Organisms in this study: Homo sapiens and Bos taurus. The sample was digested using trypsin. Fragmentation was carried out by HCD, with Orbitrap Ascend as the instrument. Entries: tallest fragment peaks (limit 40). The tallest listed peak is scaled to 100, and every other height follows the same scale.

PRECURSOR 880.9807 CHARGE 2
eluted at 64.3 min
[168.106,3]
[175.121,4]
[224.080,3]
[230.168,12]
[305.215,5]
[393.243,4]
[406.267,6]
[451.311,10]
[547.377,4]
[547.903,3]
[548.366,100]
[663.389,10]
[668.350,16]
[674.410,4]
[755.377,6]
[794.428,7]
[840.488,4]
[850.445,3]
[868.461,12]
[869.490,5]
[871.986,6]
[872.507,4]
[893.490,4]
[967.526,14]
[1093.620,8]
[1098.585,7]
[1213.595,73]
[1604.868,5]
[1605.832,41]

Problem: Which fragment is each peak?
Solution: 548.366 [y_2], 1213.595 [b_8], 668.350 [b_3], 967.526 [b_6], 868.461 [b_5], 663.389 [y_3], 451.311 [y_1], 1093.620 [y_7], 1098.585 [b_7], 794.428 [y_4], 871.986 [prec-18^2+], 755.377 [b_4], 893.490 [y_5], 850.445 [b_5-18]

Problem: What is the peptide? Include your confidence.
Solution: [+304.2071]-TFDSIVMDPK[+304.2071]
ID confidence: 0.99
Alternatives: none

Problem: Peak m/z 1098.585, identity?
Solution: The signal at m/z 1098.585 corresponds to b_7, namely the first 7 residues (TFDSIVM), charge 1+.

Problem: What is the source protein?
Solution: Protein disulfide-isomerase A4 (PDIA4, P13667, Homo sapiens), residues 534 to 543; number of other genes with the same peptide: 1.